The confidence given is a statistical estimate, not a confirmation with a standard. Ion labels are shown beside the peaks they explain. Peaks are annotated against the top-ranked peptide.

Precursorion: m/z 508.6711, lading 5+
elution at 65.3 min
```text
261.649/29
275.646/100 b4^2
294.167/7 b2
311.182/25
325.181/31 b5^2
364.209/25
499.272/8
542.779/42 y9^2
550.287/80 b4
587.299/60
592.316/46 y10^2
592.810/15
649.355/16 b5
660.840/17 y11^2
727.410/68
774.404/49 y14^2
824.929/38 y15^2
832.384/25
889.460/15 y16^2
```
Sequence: RHQQVIETGGLHVIASERHESR
Reliability: 90%
Modifications: none
Formula: C106H175N39O34
Calculated mass: 2538.3164 Da
Precursor mass error: +1.1 ppm
Share of listed intensity explained: 63%
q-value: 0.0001
Taxon: Pseudomonas putida
Precursor neutral mass: 2538.319 Da
Stretches of unproven order: R1-H2, G9-L11, I14-R22

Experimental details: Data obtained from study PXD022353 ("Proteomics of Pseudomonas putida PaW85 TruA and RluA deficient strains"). The sample was prepared from Pseudomonas putida KT2440. Experimental condition: strain: PaW85 (KT2440 isogenic); material: whole cells; genotype: wild type; medium: M9 glucose + casamino acids; time: mid-log phase. Protease for the digest: trypsin. MS/MS acquired on LTQ Orbitrap XL.